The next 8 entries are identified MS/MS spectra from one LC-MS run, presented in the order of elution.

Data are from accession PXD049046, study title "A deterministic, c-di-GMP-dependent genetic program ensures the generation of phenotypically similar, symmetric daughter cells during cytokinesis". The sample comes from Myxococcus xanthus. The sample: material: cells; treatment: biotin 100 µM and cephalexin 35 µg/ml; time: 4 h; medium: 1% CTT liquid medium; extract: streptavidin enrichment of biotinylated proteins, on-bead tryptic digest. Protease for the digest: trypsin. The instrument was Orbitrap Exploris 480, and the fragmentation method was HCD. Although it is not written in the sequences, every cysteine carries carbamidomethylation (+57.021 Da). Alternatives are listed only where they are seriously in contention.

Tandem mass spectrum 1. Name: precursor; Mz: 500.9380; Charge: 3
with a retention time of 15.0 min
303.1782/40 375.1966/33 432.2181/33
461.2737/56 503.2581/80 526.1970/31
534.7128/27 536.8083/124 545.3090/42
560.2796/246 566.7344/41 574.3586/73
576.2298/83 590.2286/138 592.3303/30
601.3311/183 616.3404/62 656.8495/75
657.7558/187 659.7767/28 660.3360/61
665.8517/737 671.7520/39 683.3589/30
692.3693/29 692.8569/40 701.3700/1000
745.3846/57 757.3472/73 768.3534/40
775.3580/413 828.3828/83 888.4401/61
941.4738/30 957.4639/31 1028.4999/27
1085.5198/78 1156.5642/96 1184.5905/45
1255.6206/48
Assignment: VAEENRLDISQVK, 99%
Modifications: none | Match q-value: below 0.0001 | Organism: Myxococcus xanthus | Order not fixed by the main ion series: N5-D8, S10-Q11, V12-K13
Assignments: {"y4": 461.2737, "y5": 574.3586, "y9^2+": 536.8083, "y10^2+": 601.3311, "y11^2+": 665.8517, "y12^2+": 701.3700, "b11": 1255.6206, "y10-H2O^2+": 592.3303, "y11-H2O^2+": 656.8495, "y12-H2O^2+": 692.3693, "y12-NH3^2+": 692.8569}
Probable co-eluting peptide: AALELAEQR (2+), giving y2 303.1782, y3 432.2181, y4 503.2581, y5 616.3404, y6 745.3846

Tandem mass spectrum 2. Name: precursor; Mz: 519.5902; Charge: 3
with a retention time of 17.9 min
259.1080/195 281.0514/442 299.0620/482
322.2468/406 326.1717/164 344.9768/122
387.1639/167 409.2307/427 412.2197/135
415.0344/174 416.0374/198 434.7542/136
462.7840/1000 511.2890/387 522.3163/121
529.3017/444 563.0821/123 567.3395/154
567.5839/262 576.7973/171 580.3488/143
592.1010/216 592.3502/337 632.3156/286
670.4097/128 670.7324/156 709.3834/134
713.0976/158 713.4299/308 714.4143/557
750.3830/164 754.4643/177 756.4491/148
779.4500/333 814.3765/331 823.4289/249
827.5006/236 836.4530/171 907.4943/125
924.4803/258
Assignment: EFQDITNETFKGK, 90%
Modifications: none | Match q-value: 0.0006 | Organism: Myxococcus xanthus | Order not fixed by the main ion series: E1-Q3, D4-I5, T9-K13
Assignments: {"y5": 580.3488, "y6": 709.3834, "y7": 823.4289, "y7^2+": 412.2197, "y8": 924.4803, "y10^2+": 576.7973, "y11-NH3^2+": 632.3156, "b2-H2O": 259.1080, "b3-H2O": 387.1639}

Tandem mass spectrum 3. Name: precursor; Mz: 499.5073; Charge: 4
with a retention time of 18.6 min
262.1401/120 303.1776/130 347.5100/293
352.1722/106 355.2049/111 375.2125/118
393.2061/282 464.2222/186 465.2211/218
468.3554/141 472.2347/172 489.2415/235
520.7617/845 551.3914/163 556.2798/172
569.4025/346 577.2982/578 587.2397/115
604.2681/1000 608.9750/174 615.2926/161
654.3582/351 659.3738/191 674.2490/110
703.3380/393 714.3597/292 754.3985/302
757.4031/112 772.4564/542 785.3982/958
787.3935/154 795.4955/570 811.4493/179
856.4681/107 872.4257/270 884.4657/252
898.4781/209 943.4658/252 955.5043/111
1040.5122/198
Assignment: GITRPEMVAPASAHPAFDK, 98%
Modifications: none | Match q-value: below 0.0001 | Order not fixed by the main ion series: G1-I2, T3-E6, S12-A13, P15-F17, D18-K19
Assignments: {"y2": 262.1401, "y5": 577.2982, "y6": 714.3597, "y8": 872.4257, "y9": 943.4658, "y9^2+": 472.2347, "y10": 1040.5122, "y10^2+": 520.7617, "y10^3+": 347.5100, "y11^2+": 556.2798, "y17^3+": 608.9750, "b6": 654.3582, "b7": 785.3982, "b7^2+": 393.2061, "b8": 884.4657, "b9": 955.5043, "a7": 757.4031, "a8": 856.4681, "int PASAH": 464.2222}
Probable co-eluting peptide: KLIITPEVNGEQR (3+), giving y2 303.1776, b4 468.3554, y4 489.2415, b5 569.4025, b7 795.4955

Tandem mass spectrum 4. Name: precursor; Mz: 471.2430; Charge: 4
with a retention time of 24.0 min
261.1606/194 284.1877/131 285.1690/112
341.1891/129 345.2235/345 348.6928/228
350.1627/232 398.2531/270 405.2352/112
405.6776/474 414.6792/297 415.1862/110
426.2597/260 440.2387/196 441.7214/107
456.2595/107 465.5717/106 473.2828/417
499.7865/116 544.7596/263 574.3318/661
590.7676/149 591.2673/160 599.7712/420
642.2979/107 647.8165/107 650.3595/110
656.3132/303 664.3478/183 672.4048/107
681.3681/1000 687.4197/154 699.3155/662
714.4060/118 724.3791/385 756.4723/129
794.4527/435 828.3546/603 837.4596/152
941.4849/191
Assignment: QRIPADLFLEGSDQHR, 99%
Modifications: none | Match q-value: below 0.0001 | Organism: Myxococcus xanthus | Order not fixed by the main ion series: Q1-R2, P4-D6, F8-L9, Q14-R16
Assignments: {"y3": 440.2387, "y5": 642.2979, "y6": 699.3155, "y6^2+": 350.1627, "y7": 828.3546, "y7^2+": 414.6792, "y9^2+": 544.7596, "b2": 285.1690, "b3": 398.2531, "b6": 681.3681, "b6^2+": 341.1891, "b7": 794.4527, "b12^2+": 664.3478, "y7-H2O^2+": 405.6776, "precursor^2+": 941.4849, "int LF": 261.1606}
Probable co-eluting peptide: VSFHGPVLTQLGR (3+), giving y3 345.2235, y4 473.2828, y5 574.3318, y6 687.4197, b7 724.3791, b8 837.4596

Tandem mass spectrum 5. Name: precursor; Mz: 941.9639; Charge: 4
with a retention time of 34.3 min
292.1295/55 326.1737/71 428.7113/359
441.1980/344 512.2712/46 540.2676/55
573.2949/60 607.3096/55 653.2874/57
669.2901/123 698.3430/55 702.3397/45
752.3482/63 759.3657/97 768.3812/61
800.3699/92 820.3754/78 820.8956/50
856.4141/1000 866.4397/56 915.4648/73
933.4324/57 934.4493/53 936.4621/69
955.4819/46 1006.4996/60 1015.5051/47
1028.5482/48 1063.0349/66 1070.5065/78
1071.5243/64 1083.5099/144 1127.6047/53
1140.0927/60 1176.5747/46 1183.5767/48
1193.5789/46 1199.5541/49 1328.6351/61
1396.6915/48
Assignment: TTYQLTEEGAVQLIHAEGSLPMPVEDVPGETPEAR, 90%
Modifications: none | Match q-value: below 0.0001 | Organism: Myxococcus xanthus | Order not fixed by the main ion series: T1-L5, T6-V11, Q12-L20, P21-M22, P23-V24, T31-R35
Assignments: {"y5": 573.2949, "y6": 702.3397, "y7": 759.3657, "y8": 856.4141, "y8^2+": 428.7113, "y9": 955.4819, "y10": 1070.5065, "y11": 1199.5541, "y13^2+": 698.3430, "b5": 607.3096, "b11": 1193.5789, "b20^2+": 1071.5243, "b7-NH3": 820.3754, "b17-NH3^2+": 934.4493, "b19-NH3^2+": 1006.4996, "b20-NH3^2+": 1063.0349, "b22-H2O^2+": 1176.5747, "b26-H2O^2+": 1396.6915, "int YQ": 292.1295, "int PVED": 441.1980, "int PVEDV": 540.2676, "int PMPVED": 669.2901}

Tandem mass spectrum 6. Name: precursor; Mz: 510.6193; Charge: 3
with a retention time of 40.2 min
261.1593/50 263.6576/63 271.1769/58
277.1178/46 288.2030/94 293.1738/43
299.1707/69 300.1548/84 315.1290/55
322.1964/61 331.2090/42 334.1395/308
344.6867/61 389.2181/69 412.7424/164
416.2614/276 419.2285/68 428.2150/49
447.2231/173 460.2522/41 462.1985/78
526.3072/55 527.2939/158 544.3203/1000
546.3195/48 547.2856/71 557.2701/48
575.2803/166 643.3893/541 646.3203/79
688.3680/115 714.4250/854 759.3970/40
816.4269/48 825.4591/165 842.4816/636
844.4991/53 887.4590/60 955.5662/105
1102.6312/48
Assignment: M(ox)TNVLILGAGGQIAR, 85%
Modifications: oxidation on M1 | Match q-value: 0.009 | Organism: Myxococcus xanthus | Order not fixed by the main ion series: M1-V4, L7-G10, G11-R15
Assignments: {"y5": 544.3203, "y9": 842.4816, "y10": 955.5662, "b4": 462.1985, "b5": 575.2803, "b6": 688.3680, "y5-NH3": 527.2939, "y9-NH3": 825.4591, "b5-H2O": 557.2701, "a5": 547.2856, "int GQI": 299.1707}

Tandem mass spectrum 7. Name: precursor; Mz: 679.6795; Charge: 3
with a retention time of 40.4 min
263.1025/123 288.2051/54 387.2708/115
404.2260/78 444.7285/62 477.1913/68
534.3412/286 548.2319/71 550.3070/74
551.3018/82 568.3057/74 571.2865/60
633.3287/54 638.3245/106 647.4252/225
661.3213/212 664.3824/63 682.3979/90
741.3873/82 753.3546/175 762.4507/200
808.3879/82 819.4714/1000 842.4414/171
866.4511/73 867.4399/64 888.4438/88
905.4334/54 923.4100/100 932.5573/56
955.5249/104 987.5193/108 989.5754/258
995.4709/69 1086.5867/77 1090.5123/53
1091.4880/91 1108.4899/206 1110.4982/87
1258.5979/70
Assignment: QAAPSIIVFDELDSFASAR, 90%
Modifications: none | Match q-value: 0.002 | Order not fixed by the main ion series: Q1-I6, I7-F9, A16-R19
Assignments: {"y4": 404.2260, "y5": 551.3018, "y6": 638.3245, "y7": 753.3546, "y8": 866.4511, "y9": 995.4709, "y10": 1110.4982, "b6": 568.3057, "b6-H2O": 550.3070, "b8-H2O": 762.4507}

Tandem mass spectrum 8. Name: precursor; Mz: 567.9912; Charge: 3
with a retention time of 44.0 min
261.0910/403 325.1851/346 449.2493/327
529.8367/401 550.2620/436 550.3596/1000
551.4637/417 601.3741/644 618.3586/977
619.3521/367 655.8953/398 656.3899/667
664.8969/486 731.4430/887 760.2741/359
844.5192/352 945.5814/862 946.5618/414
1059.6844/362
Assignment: EMLQAALTLLSDLKR, 99%
Modifications: none | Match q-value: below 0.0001 | Order not fixed by the main ion series: E1-M2, Q4-A6, S11-R15
Assignments: {"y5": 618.3586, "y6": 731.4430, "y7": 844.5192, "y8": 945.5814, "y9^2+": 529.8367, "y12^2+": 664.8969, "b2": 261.0910, "y12-H2O^2+": 655.8953, "y12-NH3^2+": 656.3899}